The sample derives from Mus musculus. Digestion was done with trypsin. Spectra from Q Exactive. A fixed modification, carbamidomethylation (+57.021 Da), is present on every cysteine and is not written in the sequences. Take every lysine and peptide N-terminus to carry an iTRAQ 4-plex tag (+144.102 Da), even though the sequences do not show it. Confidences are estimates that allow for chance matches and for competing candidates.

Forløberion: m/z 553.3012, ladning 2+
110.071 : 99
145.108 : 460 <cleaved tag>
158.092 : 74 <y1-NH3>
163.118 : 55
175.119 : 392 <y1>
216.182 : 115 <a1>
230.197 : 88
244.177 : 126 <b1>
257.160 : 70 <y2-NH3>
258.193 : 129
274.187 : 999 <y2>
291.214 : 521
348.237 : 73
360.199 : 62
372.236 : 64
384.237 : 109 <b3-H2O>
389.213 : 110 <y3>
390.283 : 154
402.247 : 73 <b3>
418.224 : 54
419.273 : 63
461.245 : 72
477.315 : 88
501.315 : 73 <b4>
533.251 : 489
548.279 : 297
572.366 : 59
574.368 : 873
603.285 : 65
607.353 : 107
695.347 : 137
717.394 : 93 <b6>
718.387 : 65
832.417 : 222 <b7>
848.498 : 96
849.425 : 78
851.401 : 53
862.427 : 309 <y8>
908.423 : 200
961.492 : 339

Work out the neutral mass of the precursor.
The m/z less the proton mass (1.00728), all multiplied by 2, is 1104.588 Da.

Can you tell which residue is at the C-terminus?
Residue: arginine (R).

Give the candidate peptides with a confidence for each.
{"VGTVTDDVR": "secure"}

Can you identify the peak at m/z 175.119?
Ion y1 is the peak at m/z 175.119: the last residue (R), charge 1+.

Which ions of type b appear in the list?
b1, b3, b4, b6 and b7.

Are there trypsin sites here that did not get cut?
Count: 0.

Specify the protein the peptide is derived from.
Large ribosomal subunit protein eL18 (Rpl18, P35980), residues 83 to 91.